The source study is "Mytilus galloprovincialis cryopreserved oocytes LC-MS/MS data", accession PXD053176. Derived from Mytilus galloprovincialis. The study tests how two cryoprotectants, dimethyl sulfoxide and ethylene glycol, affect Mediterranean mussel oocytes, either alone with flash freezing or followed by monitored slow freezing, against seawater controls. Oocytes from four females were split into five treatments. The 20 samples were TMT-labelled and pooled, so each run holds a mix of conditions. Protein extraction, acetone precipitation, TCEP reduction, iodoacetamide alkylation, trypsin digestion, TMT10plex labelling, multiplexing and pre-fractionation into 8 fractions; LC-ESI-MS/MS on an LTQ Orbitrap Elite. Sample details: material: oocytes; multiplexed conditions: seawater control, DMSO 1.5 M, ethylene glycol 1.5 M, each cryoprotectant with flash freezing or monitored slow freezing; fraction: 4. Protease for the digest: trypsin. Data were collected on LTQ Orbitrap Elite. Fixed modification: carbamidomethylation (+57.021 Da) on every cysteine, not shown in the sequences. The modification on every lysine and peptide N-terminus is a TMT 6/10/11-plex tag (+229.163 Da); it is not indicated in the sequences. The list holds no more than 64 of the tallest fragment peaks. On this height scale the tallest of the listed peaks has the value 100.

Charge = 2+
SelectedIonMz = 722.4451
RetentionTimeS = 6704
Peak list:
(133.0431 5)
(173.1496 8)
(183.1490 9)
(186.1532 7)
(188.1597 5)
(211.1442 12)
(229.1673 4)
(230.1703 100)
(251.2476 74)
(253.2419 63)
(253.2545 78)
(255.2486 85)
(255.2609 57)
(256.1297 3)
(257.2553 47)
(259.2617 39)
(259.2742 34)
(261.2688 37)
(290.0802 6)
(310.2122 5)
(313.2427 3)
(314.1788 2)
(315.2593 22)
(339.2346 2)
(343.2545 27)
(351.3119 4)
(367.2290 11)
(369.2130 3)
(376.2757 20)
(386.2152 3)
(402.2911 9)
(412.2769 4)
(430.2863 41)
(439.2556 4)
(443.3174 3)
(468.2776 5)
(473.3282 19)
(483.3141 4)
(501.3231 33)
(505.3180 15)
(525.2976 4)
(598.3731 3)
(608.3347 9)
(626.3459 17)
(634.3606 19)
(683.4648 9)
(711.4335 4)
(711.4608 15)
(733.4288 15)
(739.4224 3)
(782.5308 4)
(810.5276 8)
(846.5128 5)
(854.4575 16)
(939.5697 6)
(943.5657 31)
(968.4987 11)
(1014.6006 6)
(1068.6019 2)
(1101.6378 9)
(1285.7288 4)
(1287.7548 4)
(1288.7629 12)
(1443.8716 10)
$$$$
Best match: LSAPLVEEK
Confidence: 0.99
Calculated mass: 1442.8750 Da
Bonds covered: 8 of 8
Species: Mytilus galloprovincialis
Measured neutral mass: 1442.876 Da
Order not fixed by the main ion series: none
Assigned peaks: 230.1703 is cleaved tag | 256.1297 is SAP internal | 310.2122 is PLV internal | 315.2593 is a1 | 343.2545 is b1 | 369.2130 is SAPL internal | 376.2757 is y1 | 402.2911 is a2 | 412.2769 is b2-H2O | 430.2863 is b2 | 439.2556 is PLVE internal | 473.3282 is a3 | 483.3141 is b3-H2O | 501.3231 is b3 | 505.3180 is y2 | 598.3731 is b4 | 634.3606 is y3 | 683.4648 is a5 | 711.4608 is b5 | 733.4288 is y4 | 782.5308 is a6 | 810.5276 is b6 | 846.5128 is y5 | 939.5697 is b7 | 943.5657 is y6 | 1014.6006 is y7 | 1101.6378 is y8